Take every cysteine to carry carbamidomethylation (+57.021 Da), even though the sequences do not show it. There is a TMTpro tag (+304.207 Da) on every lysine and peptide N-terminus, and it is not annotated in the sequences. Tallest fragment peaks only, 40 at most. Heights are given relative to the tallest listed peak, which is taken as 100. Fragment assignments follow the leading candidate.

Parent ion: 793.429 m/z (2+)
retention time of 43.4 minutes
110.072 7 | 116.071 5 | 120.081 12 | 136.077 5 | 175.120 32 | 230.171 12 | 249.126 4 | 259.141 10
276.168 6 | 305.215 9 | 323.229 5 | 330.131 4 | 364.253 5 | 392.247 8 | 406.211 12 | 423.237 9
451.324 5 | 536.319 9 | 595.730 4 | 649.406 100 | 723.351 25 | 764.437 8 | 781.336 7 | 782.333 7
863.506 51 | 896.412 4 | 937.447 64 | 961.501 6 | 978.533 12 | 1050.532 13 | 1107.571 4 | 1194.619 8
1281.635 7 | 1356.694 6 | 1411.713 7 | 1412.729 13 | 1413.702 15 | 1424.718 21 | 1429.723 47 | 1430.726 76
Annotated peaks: y1 +R (175.120), y2 +T (276.168), y3 +F (423.237), y4 +I (536.319), y5 +I (649.406), y6 +D (764.437), y7 +V (863.506), y8 +D (978.533), y9 +E (1107.571), b1 +S (392.247), b4 +SED (723.351), b6 +VD (937.447), b7 +I (1050.532), y2-NH3 (259.141), y3-NH3 (406.211), y8-NH3 (961.501), a1 (364.253), FT internal (249.126), DVD internal (330.131), immonium F (120.081), intact tag (305.215)
Likeliest peptide: SSEDVDIIFTR 99%
Elemental formula: C63[13C]7H113N15[15N]2O24 | Calculated monoisotopic mass: 1584.8320 Da | Share of listed intensity explained: 61% | Bond coverage: 10 of 10 | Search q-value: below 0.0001 | Precursor neutral mass: 1584.843 Da

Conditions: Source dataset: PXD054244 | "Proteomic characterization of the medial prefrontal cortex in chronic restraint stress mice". Sample from Mus musculus. Recorded for this sample: material: medial prefrontal cortex. For digestion, trypsin was used. Spectra were acquired on Orbitrap Fusion Lumos.